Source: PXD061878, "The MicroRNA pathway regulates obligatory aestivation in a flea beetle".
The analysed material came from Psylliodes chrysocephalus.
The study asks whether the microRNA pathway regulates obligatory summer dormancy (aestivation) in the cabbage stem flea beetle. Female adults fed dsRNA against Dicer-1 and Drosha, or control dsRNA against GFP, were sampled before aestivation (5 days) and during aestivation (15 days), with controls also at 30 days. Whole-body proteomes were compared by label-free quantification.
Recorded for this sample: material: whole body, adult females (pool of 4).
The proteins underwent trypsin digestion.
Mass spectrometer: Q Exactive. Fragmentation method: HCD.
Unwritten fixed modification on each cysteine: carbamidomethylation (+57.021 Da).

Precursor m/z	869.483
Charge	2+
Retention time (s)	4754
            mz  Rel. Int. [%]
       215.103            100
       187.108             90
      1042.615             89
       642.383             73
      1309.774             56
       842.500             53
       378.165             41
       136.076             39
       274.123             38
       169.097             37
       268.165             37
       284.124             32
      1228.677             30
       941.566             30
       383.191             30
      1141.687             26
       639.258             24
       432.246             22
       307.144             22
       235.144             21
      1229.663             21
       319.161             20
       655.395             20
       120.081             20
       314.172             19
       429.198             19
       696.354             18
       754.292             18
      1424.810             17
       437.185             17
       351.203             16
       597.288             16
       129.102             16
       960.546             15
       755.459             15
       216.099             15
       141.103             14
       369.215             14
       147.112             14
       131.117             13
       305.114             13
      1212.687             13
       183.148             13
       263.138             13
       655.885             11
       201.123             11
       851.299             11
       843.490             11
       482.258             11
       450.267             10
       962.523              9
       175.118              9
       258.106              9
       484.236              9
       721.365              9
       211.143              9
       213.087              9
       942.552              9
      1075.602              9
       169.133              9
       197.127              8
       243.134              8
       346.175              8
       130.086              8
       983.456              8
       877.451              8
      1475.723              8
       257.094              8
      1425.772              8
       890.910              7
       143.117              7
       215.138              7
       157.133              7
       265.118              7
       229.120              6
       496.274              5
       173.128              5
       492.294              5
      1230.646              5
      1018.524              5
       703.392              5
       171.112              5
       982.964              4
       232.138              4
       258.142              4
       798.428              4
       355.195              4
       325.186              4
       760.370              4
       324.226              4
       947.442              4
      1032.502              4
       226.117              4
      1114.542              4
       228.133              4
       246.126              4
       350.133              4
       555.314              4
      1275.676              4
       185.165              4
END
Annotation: 129.102 is y1-H2O | 130.086 is y1-NH3 | 141.103 is internal PA-CO | 143.117 is internal AV-CO | 147.112 is y1 | 169.097 is internal PA | 171.112 is internal AV | 173.128 is internal VT-CO | 183.148 is internal LP-CO | 187.108 is a2 | 201.123 is internal VT | 211.143 is internal LP | 213.087 is internal DP | 215.103 is b2 | 268.165 is internal PAV | 284.124 is internal DPA | 314.172 is b3 | 319.161 is y3 | 324.226 is internal LPI | 369.215 is internal PAVT | 383.191 is internal VDPA | 429.198 is b4 | 432.246 is y4 | 496.274 is internal PIIGD | 555.314 is internal PAVTVS | 597.288 is b6 | 642.383 is y6 | 655.395 is y13^2 | 696.354 is b7 | 755.459 is y7 | 842.500 is y8 | 941.566 is y9 | 1042.615 is y10 | 1141.687 is y11 | 1309.774 is y13 | 1424.810 is y14
Candidates:
* DVVDPAVTVSLPIIGDK (prob. 99%)
Modified residues: none
Bonds covered: 12 of 16
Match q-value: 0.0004
Precursor neutral mass: 1736.951 Da
Order taken from the database: D1-V2, P5-A6, P12-I13, G15-D16